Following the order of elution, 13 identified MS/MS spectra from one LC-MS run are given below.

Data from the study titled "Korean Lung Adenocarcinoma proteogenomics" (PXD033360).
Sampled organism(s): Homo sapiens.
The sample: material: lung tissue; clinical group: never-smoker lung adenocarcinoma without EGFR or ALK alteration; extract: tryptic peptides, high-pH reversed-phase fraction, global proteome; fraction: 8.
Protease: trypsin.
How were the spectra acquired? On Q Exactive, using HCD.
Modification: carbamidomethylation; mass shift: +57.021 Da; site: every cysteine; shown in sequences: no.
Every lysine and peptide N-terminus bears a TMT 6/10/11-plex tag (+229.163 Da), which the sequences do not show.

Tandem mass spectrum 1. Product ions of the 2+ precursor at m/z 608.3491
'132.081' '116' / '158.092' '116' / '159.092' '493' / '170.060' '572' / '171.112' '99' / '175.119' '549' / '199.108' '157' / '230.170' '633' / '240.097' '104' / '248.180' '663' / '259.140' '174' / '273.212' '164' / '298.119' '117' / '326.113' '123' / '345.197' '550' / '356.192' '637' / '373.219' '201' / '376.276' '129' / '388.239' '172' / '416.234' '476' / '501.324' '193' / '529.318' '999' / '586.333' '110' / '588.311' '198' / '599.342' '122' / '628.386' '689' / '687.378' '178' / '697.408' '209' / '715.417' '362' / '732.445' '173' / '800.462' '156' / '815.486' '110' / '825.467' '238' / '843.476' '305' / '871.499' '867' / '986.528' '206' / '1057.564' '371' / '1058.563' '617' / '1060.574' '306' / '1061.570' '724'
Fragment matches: y1 +R = 175.119, y3 +PT = 373.219, y5 +SQ = 588.311, y6 +V = 687.378, y7 +L = 800.462, y8 +A = 871.499, b1 +D = 345.197, b2 +A = 416.234, b3 +L = 529.318, b4 +V = 628.386, b5 +S = 715.417, b6 +Q = 843.476, y1-NH3 = 158.092, y2-NH3 = 259.140, y3-NH3 = 356.192, b5-H2O = 697.408, b6-H2O = 825.467, a2 = 388.239, a3 = 501.324, a6 = 815.486, precursor-H2O 2+ = 599.342, internal PT-CO = 171.112, internal PT = 199.108, intact tag = 230.170
Candidates: {"DALVSQPTR": "99%"}
Modified residues: only the fixed ones; Calculated monoisotopic mass: 1214.6822 Da

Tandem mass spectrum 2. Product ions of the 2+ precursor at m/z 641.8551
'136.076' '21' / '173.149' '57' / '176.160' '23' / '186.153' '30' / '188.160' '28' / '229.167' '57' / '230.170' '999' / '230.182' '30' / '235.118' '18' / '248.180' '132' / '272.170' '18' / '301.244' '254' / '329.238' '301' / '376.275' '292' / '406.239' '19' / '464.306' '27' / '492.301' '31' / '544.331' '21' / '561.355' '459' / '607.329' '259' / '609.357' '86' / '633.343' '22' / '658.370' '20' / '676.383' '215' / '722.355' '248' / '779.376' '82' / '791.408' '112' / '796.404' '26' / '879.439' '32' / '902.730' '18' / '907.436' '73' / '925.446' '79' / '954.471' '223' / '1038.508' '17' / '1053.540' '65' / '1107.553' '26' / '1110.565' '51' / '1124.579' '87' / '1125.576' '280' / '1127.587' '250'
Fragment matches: y1 +K = 376.275, y3 +GQ = 561.355, y4 +D = 676.383, y5 +D = 791.408, y6 +Y = 954.471, b1 +V = 329.238, b2 +Y = 492.301, b3 +D = 607.329, b4 +D = 722.355, b5 +G = 779.376, b6 +Q = 907.436, y3-NH3 = 544.331, y4-H2O = 658.370, a1 = 301.244, a2 = 464.306, a6 = 879.439, precursor-NH3 2+ = 633.343, immonium Y = 136.076, intact tag = 230.170
Candidates: {"VYDDGQK": "99%"}
Modified residues: only the fixed ones; Calculated monoisotopic mass: 1281.6971 Da

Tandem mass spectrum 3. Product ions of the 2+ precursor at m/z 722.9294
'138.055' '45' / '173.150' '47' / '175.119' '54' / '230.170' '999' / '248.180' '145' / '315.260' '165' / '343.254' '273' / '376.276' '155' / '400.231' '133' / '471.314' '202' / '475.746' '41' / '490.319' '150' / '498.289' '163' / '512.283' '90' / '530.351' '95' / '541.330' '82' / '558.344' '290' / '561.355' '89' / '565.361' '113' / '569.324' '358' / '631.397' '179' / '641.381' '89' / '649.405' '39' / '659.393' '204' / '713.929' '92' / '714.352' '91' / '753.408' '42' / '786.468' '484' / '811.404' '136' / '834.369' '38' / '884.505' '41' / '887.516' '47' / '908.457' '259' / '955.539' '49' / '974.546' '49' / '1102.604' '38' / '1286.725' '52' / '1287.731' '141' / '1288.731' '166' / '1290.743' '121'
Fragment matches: y1 +K = 376.276, y2 +N = 490.319, y3 +A = 561.355, y6 +PGA = 786.468, y7 +T = 887.516, y8 +S = 974.546, y9 +Q = 1102.604, b1 +L = 343.254, b2 +Q = 471.314, b3 +S = 558.344, b4 +T = 659.393, b7 +PGA = 884.505, b8 +A = 955.539, b4-H2O = 641.381, a1 = 315.260, a3 = 530.351, a4 = 631.397, precursor-H2O 2+ = 713.929, intact tag = 230.170
Candidates: {"LQSTPGAANK": "99%"}
Modified residues: only the fixed ones; Calculated monoisotopic mass: 1443.8451 Da

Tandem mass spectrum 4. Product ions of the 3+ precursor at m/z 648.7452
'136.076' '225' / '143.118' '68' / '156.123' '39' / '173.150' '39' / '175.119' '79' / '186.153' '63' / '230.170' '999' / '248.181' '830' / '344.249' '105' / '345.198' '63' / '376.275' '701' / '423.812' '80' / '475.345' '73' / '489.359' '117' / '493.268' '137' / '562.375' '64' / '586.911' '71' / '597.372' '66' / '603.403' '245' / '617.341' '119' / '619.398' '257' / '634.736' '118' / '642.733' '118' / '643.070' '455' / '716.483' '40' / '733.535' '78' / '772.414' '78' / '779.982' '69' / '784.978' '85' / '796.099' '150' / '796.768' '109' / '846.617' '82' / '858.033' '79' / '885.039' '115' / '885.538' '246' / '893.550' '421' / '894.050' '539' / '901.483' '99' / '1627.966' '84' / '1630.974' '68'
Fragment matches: y1 +K = 376.275, y2 +K = 733.535, y3 +L = 846.617, y3 2+ = 423.812, y6 2+ +VNI = 586.911, y9 2+ +EQE = 779.982, b4 = 772.414, b6 2+ +VN = 493.268, b9 2+ +ILK = 784.978, precursor-NH3 3+ = 643.070, intact tag = 230.170
Candidates: {"REQEVNILKK": "99%"}
Modified residues: only the fixed ones; Calculated monoisotopic mass: 1943.2136 Da

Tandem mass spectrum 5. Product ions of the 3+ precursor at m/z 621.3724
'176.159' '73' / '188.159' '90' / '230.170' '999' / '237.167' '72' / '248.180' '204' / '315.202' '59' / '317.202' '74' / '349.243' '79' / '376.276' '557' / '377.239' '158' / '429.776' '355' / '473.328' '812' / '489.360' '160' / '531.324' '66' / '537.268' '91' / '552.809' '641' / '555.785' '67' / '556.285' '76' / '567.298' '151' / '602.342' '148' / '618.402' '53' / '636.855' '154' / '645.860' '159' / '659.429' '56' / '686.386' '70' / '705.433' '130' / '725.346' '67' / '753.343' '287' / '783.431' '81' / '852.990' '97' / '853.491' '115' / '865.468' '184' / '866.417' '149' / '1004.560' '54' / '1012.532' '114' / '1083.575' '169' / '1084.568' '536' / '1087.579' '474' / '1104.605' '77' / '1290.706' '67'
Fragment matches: y1 +K = 376.276, y2 +P = 473.328, y2 2+ = 237.167, y4 +SV = 659.429, y7 +MDV = 1004.560, b4 2+ = 429.776, b6 +MD = 1104.605, b6 2+ = 552.809, b7 2+ +V = 602.342, b8 +S = 1290.706, b8 2+ = 645.860, b6-NH3 = 1087.579, b8-H2O 2+ = 636.855, b9-H2O 2+ = 686.386, intact tag = 230.170
Candidates: {"VKGDMDVSVPK": "99%"}
Modified residues: only the fixed ones; Calculated monoisotopic mass: 1861.0952 Da

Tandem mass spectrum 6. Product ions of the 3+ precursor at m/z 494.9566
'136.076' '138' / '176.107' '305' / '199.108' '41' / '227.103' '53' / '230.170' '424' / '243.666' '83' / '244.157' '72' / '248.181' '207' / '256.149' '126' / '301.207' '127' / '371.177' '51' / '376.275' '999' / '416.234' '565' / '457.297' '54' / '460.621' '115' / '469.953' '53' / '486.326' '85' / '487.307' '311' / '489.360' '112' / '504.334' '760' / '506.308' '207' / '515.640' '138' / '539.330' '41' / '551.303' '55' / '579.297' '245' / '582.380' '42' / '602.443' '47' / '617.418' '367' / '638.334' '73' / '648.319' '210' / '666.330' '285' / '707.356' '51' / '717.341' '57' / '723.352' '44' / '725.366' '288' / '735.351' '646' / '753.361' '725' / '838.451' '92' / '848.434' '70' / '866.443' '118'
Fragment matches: y1 +K = 376.275, y2 +Q = 504.334, y3 +L = 617.418, b1 +A = 301.207, b2 +D = 416.234, b3 +Y = 579.297, b4 +S = 666.330, b5 +S = 753.361, b6 +I = 866.443, y2-H2O = 486.326, y2-NH3 = 487.307, y2-NH3 2+ = 244.157, b4-H2O = 648.319, b5-H2O = 735.351, b6-H2O = 848.434, a3 = 551.303, a4 = 638.334, a5 = 725.366, a6 = 838.451, immonium Y = 136.076, intact tag = 230.170
Candidates: {"ADYSSILQK": "99%"}
Modified residues: only the fixed ones; Calculated monoisotopic mass: 1481.8495 Da

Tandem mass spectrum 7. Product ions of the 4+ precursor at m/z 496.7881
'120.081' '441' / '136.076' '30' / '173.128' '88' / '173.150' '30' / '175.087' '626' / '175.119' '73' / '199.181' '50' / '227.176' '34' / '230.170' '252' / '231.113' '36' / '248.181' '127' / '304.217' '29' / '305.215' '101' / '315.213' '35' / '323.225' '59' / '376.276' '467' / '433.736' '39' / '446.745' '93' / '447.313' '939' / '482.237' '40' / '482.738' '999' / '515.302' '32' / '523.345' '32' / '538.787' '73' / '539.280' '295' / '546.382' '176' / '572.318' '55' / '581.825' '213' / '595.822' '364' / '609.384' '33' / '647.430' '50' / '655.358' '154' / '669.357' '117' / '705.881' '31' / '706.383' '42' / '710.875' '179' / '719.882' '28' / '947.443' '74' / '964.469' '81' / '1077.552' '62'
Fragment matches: y1 +K = 376.276, y2 +A = 447.313, y3 +V = 546.382, y4 +T = 647.430, b6 = 964.469, b6 2+ = 482.738, b7 +L = 1077.552, b7 2+ = 539.280, b8 2+ +L = 595.822, b9 2+ +F = 669.357, b10 2+ +T = 719.882, y4-H2O 2+ = 315.213, b6-NH3 = 947.443, b10-H2O 2+ = 710.875, internal LL-CO = 199.181, internal LL = 227.176, immonium F = 120.081, immonium Y = 136.076, intact tag = 230.170
Candidates: {"YNREGDLLFTVAK": "99%"}
Modified residues: only the fixed ones; Calculated monoisotopic mass: 1983.1195 Da

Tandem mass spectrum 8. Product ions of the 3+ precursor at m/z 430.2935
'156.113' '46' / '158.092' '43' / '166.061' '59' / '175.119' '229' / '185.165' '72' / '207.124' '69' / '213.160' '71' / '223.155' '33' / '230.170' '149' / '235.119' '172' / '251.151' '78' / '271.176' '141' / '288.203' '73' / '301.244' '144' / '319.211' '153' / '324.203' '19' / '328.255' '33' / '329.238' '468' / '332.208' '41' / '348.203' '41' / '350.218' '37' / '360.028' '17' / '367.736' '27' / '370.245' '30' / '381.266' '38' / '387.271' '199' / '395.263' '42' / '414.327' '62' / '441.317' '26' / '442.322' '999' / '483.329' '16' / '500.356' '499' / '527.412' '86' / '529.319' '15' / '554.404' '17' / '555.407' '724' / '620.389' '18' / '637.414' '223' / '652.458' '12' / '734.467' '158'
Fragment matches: y1 +R = 175.119, y2 +I = 288.203, y3 +V = 387.271, y4 +L = 500.356, y5 +H = 637.414, y5 2+ = 319.211, y6 +P = 734.467, y6 2+ = 367.736, b1 +V = 329.238, b2 +L = 442.322, b3 +I = 555.407, b4 +P = 652.458, b5 2+ +H = 395.263, y1-NH3 = 158.092, y2-NH3 = 271.176, y3-NH3 = 370.245, y4-NH3 = 483.329, y5-NH3 = 620.389, a1 = 301.244, a2 = 414.327, a3 = 527.412, internal LV-CO = 185.165, internal PH-CO = 207.124, internal LV = 213.160, internal HL-CO = 223.155, internal PH = 235.119, internal HL = 251.151, internal IPH = 348.203, internal HLV = 350.218, intact tag = 230.170
Candidates: {"VLIPHLVIR": "99%"}
Modified residues: only the fixed ones; Calculated monoisotopic mass: 1287.8594 Da

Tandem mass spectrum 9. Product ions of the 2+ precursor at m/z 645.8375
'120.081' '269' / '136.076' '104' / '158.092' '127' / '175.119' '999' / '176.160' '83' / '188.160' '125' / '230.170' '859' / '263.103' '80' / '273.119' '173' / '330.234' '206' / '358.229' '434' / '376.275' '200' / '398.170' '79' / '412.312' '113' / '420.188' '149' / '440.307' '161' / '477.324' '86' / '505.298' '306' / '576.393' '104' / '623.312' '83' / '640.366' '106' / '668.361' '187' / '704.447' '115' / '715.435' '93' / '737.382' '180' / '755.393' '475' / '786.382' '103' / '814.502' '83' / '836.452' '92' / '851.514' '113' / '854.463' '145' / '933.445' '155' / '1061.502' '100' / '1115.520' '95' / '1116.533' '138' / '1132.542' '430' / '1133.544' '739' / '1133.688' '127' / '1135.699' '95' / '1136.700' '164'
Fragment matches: y1 +R = 175.119, y5 = 623.312, y6 +Y = 786.382, y7 +F = 933.445, b1 +Q = 358.229, b2 +F = 505.298, b3 +Y = 668.361, b4 +S = 755.393, b5 +V = 854.463, y1-NH3 = 158.092, y2-NH3 = 273.119, y3-NH3 = 420.188, b4-H2O = 737.382, b5-H2O = 836.452, a1 = 330.234, a3 = 640.366, internal FD = 263.103, internal FYS = 398.170, immonium F = 120.081, immonium Y = 136.076, intact tag = 230.170
Candidates: {"QFYSVFDR": "99%"}
Modified residues: only the fixed ones; Calculated monoisotopic mass: 1289.6607 Da

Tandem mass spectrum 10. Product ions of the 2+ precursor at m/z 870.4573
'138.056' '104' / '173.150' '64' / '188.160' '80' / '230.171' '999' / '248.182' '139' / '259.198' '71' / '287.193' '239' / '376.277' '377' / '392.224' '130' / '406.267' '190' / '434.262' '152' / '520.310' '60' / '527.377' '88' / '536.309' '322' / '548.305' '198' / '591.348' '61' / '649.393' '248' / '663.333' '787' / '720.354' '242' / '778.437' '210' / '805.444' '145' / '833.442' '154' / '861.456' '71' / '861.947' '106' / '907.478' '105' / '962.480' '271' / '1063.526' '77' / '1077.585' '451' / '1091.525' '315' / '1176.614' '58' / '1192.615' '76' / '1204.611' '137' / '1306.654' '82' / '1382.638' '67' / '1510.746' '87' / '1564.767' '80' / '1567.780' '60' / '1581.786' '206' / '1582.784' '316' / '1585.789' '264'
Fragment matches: y1 +K = 376.277, y2 +C = 536.309, y3 +L = 649.393, y4 +E = 778.437, y5 +E = 907.478, y7 +GL = 1077.585, y8 +D = 1192.615, y9 +N = 1306.654, b1 +G = 287.193, b2 +F = 434.262, b3 +N = 548.305, b4 +D = 663.333, b5 +G = 720.354, b6 +L = 833.442, b7 +E = 962.480, b8 +E = 1091.525, b9 +L = 1204.611, a1 = 259.198, a2 = 406.267, a3 = 520.310, a6 = 805.444, a8 = 1063.526, a9 = 1176.614, precursor-H2O 2+ = 861.456, precursor-NH3 2+ = 861.947, intact tag = 230.171
Candidates: {"GFNDGLEELCK": "99%"}
Modified residues: only the fixed ones; Calculated monoisotopic mass: 1738.8966 Da

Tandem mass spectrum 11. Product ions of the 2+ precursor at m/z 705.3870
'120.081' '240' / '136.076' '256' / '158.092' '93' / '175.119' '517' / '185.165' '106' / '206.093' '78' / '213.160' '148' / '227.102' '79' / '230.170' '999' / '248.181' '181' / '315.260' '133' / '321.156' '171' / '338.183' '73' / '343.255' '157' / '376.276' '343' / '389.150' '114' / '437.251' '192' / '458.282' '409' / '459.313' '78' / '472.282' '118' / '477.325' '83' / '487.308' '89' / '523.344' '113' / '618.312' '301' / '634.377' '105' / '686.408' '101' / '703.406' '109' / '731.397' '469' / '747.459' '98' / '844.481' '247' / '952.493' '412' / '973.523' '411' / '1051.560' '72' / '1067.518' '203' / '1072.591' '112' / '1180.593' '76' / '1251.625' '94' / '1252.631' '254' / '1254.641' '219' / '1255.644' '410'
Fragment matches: y1 +R = 175.119, y2 +Y = 338.183, y3 +V = 437.251, y7 = 952.493, y8 +D = 1067.518, b1 +L = 343.255, b2 +D = 458.282, b3 +C = 618.312, b4 +L = 731.397, b5 +I = 844.481, b6 +E = 973.523, b7 +V = 1072.591, y1-NH3 = 158.092, y2-NH3 = 321.156, a1 = 315.260, a4 = 703.406, internal DCL = 389.150, immonium Y = 136.076, intact tag = 230.170
Candidates: {"LDCLIEVYR": "99%"}
Modified residues: only the fixed ones; Calculated monoisotopic mass: 1408.7587 Da

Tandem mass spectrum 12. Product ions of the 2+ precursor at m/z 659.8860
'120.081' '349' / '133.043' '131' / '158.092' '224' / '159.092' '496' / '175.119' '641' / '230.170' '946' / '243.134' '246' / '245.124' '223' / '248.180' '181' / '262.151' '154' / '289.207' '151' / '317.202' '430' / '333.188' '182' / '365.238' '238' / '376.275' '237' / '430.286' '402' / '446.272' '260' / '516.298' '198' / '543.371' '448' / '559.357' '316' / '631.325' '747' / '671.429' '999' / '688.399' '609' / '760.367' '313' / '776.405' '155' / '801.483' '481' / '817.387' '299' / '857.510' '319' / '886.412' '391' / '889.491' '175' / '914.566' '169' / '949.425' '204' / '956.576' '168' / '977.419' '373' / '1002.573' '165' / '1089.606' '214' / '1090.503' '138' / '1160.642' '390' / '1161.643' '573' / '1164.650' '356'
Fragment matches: y1 +R = 175.119, y2 +S = 262.151, y6 = 776.405, y7 +L = 889.491, y8 +L = 1002.573, b1 +S = 317.202, b2 +L = 430.286, b3 +L = 543.371, b4 +Q = 671.429, b5 +W = 857.510, b6 +V = 956.576, y1-NH3 = 158.092, y2-NH3 = 245.124, y5-NH3 = 631.325, a1 = 289.207, immonium W = 159.092, intact tag = 230.170
Candidates: {"SLLQWVTSR": "99%"}
Modified residues: only the fixed ones; Calculated monoisotopic mass: 1317.7608 Da

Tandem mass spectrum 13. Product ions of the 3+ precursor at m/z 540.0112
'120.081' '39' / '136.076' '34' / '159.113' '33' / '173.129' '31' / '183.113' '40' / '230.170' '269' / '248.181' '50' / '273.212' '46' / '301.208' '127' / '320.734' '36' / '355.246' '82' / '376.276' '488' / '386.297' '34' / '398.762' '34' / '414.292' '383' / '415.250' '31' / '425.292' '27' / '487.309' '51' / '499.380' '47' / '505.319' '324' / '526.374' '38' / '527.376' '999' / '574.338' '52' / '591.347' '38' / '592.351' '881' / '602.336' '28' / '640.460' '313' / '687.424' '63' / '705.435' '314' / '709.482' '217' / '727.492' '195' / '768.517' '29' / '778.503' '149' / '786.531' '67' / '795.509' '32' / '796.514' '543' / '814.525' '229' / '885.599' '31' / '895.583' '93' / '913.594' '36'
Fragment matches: y1 +K = 376.276, y2 +E = 505.319, y3 +S = 592.351, y4 +L = 705.435, b1 +A = 301.208, b2 +L = 414.292, b3 +L = 527.376, b4 +L = 640.460, b5 +S = 727.492, b6 +S = 814.525, b7 +V = 913.594, y2-H2O = 487.309, y3-H2O = 574.338, y4-H2O = 687.424, b5-H2O = 709.482, b6-H2O = 796.514, b7-H2O = 895.583, a1 = 273.212, a2 = 386.297, a3 = 499.380, a6 = 786.531, a7 = 885.599, intact tag = 230.170
Candidates: {"ALLLSSVLSEK": "99%"}
Modified residues: only the fixed ones; Calculated monoisotopic mass: 1617.0119 Da